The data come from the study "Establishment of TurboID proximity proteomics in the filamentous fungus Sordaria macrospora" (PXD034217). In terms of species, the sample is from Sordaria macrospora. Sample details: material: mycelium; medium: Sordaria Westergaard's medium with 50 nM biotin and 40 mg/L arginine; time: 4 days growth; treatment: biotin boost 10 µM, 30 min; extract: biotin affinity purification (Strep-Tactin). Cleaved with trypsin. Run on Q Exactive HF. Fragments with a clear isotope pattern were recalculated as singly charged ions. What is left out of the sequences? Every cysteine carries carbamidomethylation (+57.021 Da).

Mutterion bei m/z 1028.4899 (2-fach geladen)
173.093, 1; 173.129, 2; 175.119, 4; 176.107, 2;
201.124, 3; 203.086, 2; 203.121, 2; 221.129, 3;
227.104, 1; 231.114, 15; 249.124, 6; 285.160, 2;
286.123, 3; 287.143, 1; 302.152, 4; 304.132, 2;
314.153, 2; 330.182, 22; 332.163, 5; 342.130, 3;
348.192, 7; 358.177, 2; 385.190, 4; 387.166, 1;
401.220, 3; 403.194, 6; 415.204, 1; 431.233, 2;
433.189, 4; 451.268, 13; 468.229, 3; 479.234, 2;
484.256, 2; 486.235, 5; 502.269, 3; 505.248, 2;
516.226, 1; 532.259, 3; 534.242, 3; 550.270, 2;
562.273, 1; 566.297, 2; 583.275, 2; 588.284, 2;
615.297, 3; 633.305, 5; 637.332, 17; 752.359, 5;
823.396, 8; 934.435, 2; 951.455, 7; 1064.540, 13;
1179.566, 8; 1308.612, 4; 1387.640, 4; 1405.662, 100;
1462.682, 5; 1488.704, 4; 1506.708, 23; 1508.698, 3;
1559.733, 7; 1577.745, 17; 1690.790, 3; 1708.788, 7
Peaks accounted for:
| m/z | ion |
|---|---|
| 175.119 | y1 |
| 451.268 | y3 |
| 566.297 | y4 |
| 637.332 | y5 |
| 752.359 | y6 |
| 823.396 | y7 |
| 951.455 | y8 |
| 1064.540 | y9 |
| 1179.566 | y10 |
| 1308.612 | y11 |
| 1405.662 | y12 |
| 1506.708 | y13 |
| 1577.745 | y14 |
| 1708.788 | y15 |
| 249.124 | b2 |
| 348.192 | b3 |
| 479.234 | b4 |
| 550.270 | b5 |
| 934.435 | y8-NH3 |
| 1387.640 | y12-H2O |
| 1488.704 | y13-H2O |
| 1559.733 | y14-H2O |
| 1690.790 | y15-H2O |
| 231.114 | b2-H2O |
| 330.182 | b3-H2O |
| 532.259 | b5-H2O |
| 633.305 | b6-H2O |
| 221.129 | a2 |
| 173.093 | internal AT |
| 173.129 | internal TV-CO |
| 201.124 | internal TV |
| 203.086 | internal MA |
| 227.104 | internal PE |
| 286.123 | internal MAT-H2O |
| 302.152 | internal VMA |
| 304.132 | internal MAT |
| 314.153 | internal TVM-H2O |
| 332.163 | internal TVM |
| 342.130 | internal PED |
| 583.275 | internal PEDLQ |
Putative IDs:
- FTVMATPEDLQAN[+0.9840]ADYIR (prob. 99%)
Modified residues: deamidation on N13; Elemental formula: C90H138N22O31S; Calculated monoisotopic mass: 2054.9619 Da; Explained intensity: 84%; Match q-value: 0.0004; Protein: Biotin carboxylase (SMACR_09567, A0A8S8ZG96); Species: Sordaria macrospora